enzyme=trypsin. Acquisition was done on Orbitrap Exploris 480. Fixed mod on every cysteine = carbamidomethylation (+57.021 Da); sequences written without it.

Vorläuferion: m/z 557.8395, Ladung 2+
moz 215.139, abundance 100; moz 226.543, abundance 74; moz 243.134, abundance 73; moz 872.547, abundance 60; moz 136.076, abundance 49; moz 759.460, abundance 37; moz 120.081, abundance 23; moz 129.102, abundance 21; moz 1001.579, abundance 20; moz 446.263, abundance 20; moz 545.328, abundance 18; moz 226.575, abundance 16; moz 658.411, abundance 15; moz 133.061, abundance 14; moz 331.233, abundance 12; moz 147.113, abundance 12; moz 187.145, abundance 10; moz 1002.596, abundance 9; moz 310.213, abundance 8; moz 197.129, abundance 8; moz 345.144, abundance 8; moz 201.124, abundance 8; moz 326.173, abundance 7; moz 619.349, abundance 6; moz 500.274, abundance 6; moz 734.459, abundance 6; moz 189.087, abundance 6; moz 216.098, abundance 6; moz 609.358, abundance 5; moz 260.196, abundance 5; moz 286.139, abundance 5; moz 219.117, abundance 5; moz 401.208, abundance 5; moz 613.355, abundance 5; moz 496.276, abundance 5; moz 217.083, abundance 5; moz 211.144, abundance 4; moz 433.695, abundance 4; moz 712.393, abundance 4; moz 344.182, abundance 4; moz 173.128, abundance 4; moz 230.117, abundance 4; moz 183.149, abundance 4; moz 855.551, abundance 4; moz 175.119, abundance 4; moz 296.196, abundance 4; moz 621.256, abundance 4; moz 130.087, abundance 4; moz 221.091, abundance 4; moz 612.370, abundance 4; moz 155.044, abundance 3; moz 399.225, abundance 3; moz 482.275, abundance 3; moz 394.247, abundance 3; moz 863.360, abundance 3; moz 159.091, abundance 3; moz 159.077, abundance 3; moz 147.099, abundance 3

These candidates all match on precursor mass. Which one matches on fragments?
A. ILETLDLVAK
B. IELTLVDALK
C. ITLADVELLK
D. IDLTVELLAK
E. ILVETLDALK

Best fit: B

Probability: 99%
Annotated peaks: {"a(2)": 215.139, "b(2)": 243.134, "y(8)": 872.547, "y(7)": 759.460, "y(1)-H2O": 129.102, "y(9)": 1001.579, "y(4)": 446.263, "y(5)": 545.328, "y(6)": 658.411, "y(3)": 331.233, "y(1)": 147.113, "y(2)": 260.196, "int(VDA)": 286.139, "int(ELT)": 344.182, "y(1)-NH3": 130.087, "int(LVDA)": 399.225}